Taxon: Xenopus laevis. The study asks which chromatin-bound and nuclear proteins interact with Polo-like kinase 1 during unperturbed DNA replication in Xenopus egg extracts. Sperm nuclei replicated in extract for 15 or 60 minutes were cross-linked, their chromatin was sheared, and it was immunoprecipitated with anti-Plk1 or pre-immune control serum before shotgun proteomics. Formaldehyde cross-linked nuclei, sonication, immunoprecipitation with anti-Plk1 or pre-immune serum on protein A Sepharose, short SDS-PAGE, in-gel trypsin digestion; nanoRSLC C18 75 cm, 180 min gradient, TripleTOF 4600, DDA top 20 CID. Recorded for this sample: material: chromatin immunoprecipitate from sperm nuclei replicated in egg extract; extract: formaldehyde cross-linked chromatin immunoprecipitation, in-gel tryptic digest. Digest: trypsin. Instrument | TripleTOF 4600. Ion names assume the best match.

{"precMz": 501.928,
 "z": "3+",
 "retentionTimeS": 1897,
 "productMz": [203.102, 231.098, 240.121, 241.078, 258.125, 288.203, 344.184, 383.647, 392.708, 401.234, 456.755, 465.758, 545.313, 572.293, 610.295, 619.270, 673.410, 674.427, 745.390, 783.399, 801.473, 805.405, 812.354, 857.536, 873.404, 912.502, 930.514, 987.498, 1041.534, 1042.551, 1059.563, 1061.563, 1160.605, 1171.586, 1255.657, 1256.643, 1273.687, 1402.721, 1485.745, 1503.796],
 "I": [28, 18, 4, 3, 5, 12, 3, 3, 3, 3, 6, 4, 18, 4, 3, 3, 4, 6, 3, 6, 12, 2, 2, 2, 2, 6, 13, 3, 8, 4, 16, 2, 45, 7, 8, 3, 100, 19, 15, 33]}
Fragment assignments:
  288.203 y2 +IR
  545.313 y4 +QE
  673.410 y5 +K
  801.473 y6 +Q
  401.234 y6++
  930.514 y7 +E
  465.758 y7++
  1059.563 y8 +E
  1160.605 y9 +T
  1273.687 y10 +L
  1402.721 y11 +E
  231.098 b2 +TE
  344.184 b3 +L
  912.502 y7-H2O
  456.755 y7-H2O++
  1041.534 y8-H2O
  572.293 y9-NH3++
  1255.657 y10-H2O
  1256.643 y10-NH3
  203.102 a2
Putative IDs: {"TELTEEQKQEIR": "secure"}
Formula: C62H106N18O25 | Share of listed intensity explained: 75% | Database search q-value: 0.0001 | Order not shown by the fragments: Q9-E10, I11-R12